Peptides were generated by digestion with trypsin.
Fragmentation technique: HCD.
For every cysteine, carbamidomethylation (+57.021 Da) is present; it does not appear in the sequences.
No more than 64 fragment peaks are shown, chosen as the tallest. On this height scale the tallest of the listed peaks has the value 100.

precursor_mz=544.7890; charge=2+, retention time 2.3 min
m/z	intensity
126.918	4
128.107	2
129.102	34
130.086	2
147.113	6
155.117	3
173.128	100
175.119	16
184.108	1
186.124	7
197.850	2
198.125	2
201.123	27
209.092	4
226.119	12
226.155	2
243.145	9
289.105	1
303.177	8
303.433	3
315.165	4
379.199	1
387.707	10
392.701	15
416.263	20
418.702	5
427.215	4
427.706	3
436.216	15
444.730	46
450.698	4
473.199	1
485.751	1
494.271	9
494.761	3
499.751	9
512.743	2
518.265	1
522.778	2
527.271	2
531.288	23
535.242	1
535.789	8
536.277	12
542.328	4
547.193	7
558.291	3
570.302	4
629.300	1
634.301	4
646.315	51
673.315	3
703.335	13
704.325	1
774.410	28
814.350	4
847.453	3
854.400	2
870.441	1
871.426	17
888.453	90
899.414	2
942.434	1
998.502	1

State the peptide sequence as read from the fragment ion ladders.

The neutral mass calculated from the precursor m/z 544.7890 and charge 2+ is 1087.563 Da.

From a start of water plus a proton (19.018), the y ions read from the C-terminal end:
y1 175.119: +156.101 = R
y2 303.177: +128.058 = Q
y3 416.263: +113.086 = L/I
y4 531.288: +115.025 = D
y5 646.315: +115.027 = D
y6 774.410: +128.095 = K
y7 888.453: +114.043 = N
Taking the last y ion from MH+ leaves 200.12 = tentatively L/I + S, or T + V, order unknown

b-ion series, N-terminus onward, starting at 1.007 (a proton):
b2 201.123: +200.116 = tentatively L/I + S, or T + V, order unknown
b3 315.165: +114.042 = N
b5 558.291: +243.126 = tentatively D + K, or R + S, order unknown
b6 673.315: +115.024 = D
MH+ - H2O - last b ion: 397.25 = a gap, left open

What the steps support is (200.116 Da)NKDDLQR; they leave the rest open. L stands for leucine or isoleucine, which have the same mass.

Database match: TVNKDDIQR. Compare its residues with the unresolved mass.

The gap of 200.116 is TV, calculated 200.116.
Its calculated mass is 1087.562 Da, and the precursor gives 1087.563.

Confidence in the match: 0.99
Identified fragments: y1 +R 175.119; y2 +Q 303.177; y3 +I 416.263; y4 +D 531.288; y5 +D 646.315; y6 +K 774.410; y6^2+ 387.707; y7 +N 888.453; y7^2+ 444.730; b2 +TV 201.123; b3 +N 315.165; b5 +KD 558.291; b6 +D 673.315; y6-NH3^2+ 379.199; y7-H2O 870.441; y7-NH3 871.426; y7-NH3^2+ 436.216; y8-NH3^2+ 485.751; a2 173.128; parent-NH3^2+ 536.277; int NK 243.145; int NKDD 473.199